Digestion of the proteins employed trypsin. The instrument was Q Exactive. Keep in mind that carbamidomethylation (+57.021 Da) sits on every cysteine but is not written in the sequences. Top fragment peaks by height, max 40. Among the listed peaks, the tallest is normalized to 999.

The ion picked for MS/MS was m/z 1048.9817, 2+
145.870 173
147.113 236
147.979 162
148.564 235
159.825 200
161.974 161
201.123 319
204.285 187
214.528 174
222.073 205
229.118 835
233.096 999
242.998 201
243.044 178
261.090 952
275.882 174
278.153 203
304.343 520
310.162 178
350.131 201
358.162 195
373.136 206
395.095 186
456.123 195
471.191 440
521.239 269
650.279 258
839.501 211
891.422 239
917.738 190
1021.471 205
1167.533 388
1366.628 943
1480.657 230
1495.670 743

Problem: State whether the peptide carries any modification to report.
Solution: None.

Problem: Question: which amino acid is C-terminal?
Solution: K (lysine).

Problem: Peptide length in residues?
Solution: Residues: 17.

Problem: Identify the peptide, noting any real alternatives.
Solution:
1. EMIDLEAQFEQLENEMK (firm, 99%)

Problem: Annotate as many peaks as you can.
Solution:
mz,ion
147.113,y_1
278.153,y_2
521.239,y_4
650.279,y_5
891.422,y_7
1167.533,y_9
1366.628,y_11
1495.670,y_12
261.090,b_2
471.191,b_4-H2O
233.096,a_2
201.123,int. ID-CO
229.118,int. ID
358.162,int. DLE
373.136,int. ENE

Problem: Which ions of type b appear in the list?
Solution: b2.

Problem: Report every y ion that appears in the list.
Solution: y1, y2, y4, y5, y7, y9, y11 and y12.